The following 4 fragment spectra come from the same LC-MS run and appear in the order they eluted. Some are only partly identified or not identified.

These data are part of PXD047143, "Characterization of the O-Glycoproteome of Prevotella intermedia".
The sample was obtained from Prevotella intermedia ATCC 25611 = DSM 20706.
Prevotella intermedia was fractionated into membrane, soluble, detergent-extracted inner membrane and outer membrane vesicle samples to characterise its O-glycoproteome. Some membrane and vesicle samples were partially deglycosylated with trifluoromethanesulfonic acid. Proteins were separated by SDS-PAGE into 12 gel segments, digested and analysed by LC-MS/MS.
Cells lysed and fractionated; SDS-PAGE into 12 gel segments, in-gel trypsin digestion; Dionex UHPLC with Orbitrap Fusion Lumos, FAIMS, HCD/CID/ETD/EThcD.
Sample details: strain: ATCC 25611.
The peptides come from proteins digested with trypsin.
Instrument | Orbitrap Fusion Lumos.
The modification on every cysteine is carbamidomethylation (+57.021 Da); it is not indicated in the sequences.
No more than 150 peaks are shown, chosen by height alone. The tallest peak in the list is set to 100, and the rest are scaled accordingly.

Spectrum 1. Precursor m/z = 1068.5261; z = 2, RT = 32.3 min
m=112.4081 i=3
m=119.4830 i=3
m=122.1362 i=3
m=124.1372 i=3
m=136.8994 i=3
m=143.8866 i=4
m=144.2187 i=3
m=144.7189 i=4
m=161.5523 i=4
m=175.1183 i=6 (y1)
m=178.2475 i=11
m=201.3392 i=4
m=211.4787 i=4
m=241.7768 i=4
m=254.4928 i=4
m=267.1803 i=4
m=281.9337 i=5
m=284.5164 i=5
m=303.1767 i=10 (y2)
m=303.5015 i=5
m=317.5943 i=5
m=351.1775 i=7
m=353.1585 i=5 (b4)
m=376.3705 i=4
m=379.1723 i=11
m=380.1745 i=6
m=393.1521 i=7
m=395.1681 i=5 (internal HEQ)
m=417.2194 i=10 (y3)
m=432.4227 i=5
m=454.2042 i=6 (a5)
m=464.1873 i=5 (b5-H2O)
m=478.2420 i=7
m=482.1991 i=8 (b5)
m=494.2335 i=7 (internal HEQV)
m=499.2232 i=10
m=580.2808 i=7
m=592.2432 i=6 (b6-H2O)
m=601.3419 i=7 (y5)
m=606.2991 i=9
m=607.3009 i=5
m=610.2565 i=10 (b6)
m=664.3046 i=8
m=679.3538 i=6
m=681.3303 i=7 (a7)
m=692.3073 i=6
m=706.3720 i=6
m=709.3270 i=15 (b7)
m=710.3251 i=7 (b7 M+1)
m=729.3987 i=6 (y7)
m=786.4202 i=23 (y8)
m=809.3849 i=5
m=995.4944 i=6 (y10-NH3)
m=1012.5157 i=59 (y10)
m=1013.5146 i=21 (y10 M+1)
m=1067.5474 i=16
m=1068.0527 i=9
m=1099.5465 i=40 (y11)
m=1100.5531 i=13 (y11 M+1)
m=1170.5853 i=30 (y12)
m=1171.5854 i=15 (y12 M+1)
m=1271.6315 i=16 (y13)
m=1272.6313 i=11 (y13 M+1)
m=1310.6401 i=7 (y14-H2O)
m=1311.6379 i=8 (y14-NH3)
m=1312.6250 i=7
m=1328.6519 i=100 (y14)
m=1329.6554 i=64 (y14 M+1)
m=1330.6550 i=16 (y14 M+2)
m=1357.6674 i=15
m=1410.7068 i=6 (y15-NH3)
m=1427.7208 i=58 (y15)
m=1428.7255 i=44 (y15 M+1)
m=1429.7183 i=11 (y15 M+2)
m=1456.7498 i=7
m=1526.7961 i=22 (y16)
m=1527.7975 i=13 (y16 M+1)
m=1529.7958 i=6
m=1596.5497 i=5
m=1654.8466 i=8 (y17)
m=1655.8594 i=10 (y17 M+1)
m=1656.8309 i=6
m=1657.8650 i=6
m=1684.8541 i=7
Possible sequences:
  AGSHEQVVGTASPEGGAALNQR	75%

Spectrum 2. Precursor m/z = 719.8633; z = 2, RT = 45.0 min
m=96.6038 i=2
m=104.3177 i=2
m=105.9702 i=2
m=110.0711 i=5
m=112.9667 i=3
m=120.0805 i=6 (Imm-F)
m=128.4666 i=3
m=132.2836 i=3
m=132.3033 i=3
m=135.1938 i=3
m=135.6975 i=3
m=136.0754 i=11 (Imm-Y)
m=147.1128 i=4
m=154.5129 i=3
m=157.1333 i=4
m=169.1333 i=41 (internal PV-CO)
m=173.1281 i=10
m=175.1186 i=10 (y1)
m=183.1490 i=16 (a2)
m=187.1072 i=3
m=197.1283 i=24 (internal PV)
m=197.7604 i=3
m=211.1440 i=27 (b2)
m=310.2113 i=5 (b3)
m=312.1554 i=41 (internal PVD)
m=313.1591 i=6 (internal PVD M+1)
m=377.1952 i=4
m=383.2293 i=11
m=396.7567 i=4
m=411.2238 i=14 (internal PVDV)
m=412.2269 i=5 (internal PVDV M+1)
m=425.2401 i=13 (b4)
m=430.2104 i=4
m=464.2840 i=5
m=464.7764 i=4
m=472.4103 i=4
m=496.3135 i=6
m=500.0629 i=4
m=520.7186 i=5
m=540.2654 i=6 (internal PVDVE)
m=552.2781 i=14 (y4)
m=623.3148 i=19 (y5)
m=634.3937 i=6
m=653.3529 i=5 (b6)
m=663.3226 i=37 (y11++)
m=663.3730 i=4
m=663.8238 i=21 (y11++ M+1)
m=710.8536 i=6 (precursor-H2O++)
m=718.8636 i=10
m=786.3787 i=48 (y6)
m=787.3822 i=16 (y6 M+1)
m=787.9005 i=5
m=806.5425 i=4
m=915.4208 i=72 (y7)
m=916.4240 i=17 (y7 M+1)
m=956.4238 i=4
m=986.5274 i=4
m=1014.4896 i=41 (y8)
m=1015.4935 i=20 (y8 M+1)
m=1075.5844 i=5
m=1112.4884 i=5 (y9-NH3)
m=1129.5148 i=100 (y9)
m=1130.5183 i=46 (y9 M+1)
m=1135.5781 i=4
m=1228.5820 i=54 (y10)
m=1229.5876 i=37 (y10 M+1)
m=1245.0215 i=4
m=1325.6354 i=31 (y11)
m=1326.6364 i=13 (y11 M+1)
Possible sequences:
  IPVDVEYASE(me)FR	85%

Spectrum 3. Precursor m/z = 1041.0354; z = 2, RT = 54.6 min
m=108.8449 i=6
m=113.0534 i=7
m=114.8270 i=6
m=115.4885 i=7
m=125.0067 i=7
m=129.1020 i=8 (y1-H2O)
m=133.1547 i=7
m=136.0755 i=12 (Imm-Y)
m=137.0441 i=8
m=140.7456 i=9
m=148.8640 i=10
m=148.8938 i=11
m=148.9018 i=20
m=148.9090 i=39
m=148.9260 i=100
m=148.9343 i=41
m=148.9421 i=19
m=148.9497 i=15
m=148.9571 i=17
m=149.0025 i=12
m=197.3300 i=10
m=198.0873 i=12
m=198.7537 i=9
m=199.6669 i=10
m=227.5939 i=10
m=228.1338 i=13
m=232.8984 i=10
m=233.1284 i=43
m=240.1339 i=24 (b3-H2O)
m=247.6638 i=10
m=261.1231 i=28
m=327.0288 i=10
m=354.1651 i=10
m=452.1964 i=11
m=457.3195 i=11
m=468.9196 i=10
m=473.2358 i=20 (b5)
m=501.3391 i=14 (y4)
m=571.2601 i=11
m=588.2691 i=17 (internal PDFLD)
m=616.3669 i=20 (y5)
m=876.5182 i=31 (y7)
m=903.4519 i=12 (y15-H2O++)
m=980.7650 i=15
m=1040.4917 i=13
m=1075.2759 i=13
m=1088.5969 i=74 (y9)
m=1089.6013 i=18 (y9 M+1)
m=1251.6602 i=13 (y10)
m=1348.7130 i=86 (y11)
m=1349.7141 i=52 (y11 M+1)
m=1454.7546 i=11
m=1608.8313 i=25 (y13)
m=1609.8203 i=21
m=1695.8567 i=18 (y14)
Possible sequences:
  ASVQSPYPYPDFLDLQLK	90%

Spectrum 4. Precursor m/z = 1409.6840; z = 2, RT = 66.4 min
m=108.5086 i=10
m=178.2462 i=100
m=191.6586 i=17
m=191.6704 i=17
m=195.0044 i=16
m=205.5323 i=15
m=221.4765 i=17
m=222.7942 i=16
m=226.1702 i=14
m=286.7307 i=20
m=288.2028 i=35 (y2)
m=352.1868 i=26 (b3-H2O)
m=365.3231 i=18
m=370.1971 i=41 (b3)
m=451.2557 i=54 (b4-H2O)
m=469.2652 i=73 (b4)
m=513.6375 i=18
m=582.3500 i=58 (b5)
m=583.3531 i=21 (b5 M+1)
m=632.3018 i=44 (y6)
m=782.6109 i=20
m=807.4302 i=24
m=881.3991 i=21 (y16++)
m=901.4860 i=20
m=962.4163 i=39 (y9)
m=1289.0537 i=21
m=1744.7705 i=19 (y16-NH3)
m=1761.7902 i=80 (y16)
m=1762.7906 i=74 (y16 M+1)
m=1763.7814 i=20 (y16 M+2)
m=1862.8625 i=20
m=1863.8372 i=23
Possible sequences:
  (+26)-ELTVLSSSLTPPFTIEDNTDGGDDLR	40%